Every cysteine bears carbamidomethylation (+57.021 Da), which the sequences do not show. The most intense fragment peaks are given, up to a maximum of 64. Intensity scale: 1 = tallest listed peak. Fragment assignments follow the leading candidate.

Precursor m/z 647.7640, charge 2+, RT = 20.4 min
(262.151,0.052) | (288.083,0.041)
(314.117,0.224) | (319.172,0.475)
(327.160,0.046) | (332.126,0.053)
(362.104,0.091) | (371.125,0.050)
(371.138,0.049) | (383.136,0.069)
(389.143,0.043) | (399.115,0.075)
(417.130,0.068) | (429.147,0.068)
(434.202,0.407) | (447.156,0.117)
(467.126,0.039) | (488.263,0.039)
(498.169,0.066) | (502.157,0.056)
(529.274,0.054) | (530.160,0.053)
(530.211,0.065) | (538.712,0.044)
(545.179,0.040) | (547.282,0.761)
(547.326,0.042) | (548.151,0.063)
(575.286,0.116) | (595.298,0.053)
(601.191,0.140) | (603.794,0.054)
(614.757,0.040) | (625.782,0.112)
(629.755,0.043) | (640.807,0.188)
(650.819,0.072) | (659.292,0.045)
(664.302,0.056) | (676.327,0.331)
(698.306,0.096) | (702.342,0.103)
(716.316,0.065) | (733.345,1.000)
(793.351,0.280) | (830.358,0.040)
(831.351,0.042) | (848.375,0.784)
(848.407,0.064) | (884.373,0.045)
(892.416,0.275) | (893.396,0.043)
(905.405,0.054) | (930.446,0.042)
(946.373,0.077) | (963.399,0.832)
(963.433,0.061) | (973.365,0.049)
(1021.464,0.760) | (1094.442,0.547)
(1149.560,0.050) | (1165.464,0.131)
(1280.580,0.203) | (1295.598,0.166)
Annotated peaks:
* 547.282 = y5
* 676.327 = y6
* 733.345 = y7
* 848.375 = y8
* 963.399 = y9
* 1094.442 = y10
* 1165.464 = y11
* 332.126 = b3
* 447.156 = b4
* 529.274 = y5-H2O
* 659.292 = y6-NH3
* 716.316 = y7-NH3
* 830.358 = y8-H2O
* 831.351 = y8-NH3
* 946.373 = y9-NH3
* 538.712 = y10-H2O²⁺
* 314.117 = b3-H2O
* 429.147 = b4-H2O
* 601.191 = b6-H2O
* 288.083 = int. DDG
* 362.104 = int. MDD
* 417.130 = int. DDGE
Possible peptides:
#1 EAMDDGEIDGN[Deamidated]K [95%]
Modified residues: deamidation on N11
Precursor neutral mass: 1293.513 Da

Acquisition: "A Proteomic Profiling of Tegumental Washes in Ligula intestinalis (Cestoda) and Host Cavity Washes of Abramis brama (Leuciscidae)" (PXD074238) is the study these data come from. The study characterises the host–parasite interface between Ligula intestinalis plerocercoids and their fish host, the common bream. Proteomes of tegumental washes from the parasite surface and of body cavity washes from infected and uninfected bream were compared, with each sample run in duplicate. Sample conditions: extract: PBS wash with protease inhibitors. Digestion of the proteins employed trypsin. The instrument used was timsTOF Pro.